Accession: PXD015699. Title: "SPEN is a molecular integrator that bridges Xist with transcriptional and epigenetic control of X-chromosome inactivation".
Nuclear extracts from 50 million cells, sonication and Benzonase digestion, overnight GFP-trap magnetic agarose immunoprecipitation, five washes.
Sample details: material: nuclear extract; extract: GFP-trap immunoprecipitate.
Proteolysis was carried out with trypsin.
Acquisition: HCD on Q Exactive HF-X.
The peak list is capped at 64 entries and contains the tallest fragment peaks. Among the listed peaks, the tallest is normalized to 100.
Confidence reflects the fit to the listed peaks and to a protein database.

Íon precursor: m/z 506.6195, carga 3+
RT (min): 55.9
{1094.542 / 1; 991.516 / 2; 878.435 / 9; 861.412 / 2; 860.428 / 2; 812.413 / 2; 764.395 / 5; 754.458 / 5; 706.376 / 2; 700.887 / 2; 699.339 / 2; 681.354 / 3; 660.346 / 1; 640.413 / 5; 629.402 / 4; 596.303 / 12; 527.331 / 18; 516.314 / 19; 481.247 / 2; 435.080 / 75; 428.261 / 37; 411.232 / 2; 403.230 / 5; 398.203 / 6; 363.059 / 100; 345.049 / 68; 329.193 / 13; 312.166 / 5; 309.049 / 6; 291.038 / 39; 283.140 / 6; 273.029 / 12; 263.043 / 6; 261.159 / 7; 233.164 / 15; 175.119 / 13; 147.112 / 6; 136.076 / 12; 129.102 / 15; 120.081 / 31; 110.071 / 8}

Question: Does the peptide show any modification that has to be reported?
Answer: No reportable modification.

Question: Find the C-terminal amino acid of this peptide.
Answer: Arginine, i.e. R.

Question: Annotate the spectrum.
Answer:
  175.12 y1
  329.19 y3
  428.26 y4
  527.33 y5
  640.41 y6
  754.46 y7
  398.20 b4
  596.30 b6
  764.40 b8
  878.44 b9
  991.52 b10
  312.17 y3-NH3
  411.23 y4-NH3
  860.43 b9-H2O
  861.41 b9-NH3
  283.14 internal-PAN

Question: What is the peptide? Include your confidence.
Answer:
1) TPQAPTPANLVVGPR (prob. 0.99)